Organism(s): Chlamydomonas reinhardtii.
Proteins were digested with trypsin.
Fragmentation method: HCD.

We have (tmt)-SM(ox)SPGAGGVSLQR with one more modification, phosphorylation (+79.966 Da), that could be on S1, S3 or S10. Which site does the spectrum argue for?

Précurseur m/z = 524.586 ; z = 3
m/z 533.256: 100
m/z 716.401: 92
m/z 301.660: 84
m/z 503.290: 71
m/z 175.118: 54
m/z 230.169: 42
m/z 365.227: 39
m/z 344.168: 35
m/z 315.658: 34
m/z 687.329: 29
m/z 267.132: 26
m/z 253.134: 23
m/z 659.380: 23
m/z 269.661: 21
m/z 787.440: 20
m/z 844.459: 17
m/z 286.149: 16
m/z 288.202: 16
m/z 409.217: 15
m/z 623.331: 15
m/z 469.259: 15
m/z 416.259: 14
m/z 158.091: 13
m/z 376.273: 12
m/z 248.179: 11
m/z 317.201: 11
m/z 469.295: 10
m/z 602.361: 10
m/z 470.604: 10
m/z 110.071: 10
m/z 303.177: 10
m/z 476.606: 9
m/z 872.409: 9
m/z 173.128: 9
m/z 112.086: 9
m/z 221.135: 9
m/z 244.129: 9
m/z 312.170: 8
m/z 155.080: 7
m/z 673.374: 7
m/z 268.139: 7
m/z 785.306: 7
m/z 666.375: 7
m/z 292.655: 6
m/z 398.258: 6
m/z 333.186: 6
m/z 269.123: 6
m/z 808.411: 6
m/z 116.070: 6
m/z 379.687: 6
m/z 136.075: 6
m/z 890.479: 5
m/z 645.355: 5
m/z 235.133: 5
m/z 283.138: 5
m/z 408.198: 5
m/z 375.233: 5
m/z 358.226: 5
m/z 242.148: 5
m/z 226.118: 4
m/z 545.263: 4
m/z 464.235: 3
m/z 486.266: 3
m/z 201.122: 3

A modification at S3 accounts for b1 at 317.201 and b2 at 464.235, whereas one at S1 does not. It is S3, and not S10, that fits y4 at 503.290, y6 at 659.380 and y7 at 716.401. The site of modification is S3; the peptide is (tmt)-SM(ox)S(ph)PGAGGVSLQR.

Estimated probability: 98%
Annotation: 112.086: immonium R-NH3, 155.080: internal PG, 158.091: y1-NH3, 173.128: internal SL-CO, 175.118: y1, 201.122: internal SL, 226.118: internal PGA, 230.169: tag ion, 242.148: internal LQ, 244.129: internal GVS, 283.138: internal PGAG, 286.149: y2-NH3, 303.177: y2, 317.201: b1, 416.259: y3, 464.235: b2, 486.266: y4-NH3, 503.290: y4, 533.256: b3-H3PO4, 602.361: y5, 659.380: y6, 687.329: b5-H3PO4, 716.401: y7, 785.306: b5, 787.440: y8, 844.459: y9, 872.409: b8-H3PO4